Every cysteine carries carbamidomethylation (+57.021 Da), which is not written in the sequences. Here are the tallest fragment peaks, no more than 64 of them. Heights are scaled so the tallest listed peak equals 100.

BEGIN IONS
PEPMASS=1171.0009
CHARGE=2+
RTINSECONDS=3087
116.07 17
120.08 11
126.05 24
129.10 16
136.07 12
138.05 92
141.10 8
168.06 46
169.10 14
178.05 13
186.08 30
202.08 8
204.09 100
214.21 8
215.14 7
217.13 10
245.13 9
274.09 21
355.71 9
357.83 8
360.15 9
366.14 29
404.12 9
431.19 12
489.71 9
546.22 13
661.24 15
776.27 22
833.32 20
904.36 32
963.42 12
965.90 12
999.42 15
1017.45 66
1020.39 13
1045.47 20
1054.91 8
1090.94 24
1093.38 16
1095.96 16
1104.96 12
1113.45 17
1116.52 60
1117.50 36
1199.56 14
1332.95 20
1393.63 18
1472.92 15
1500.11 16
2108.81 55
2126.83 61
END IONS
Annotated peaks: y_1 +P 116.07, y_2 +V 215.14, b_2 +AP 169.10, b_4 +FD 431.19, b_5 +D 546.22, b_6 +D 661.24, b_7 +D 776.27, b_8 +K 904.36, b_9 +I 1017.45, b_10 +V 1116.52, b_13 +GGY 1393.63, b_19 2126.83, b_20(2+) +V 1113.45, b_19-H2O 2108.81, b_19-H2O(2+) 1054.91, b_20-NH3(2+) 1104.96, a_2 141.10, int. PFD 360.15, imm F 120.08, imm Y 136.07
Possible identities:
  APFDDDDKIVGGYNCEENSVP (0.99)
Modifications: only the fixed ones
Error: +0.9 ppm
Matched intensity: 41%
Bond coverage: 11 of 20
Residues the ladder does not order: A1-P2, F3-D4, G11-Y13, N14-S19

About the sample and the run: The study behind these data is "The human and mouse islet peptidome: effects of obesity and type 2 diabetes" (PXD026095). Species listed for the study: Homo sapiens and Mus musculus. Prep note: protease digestion skipped. Mass spectrometer used: Q Exactive.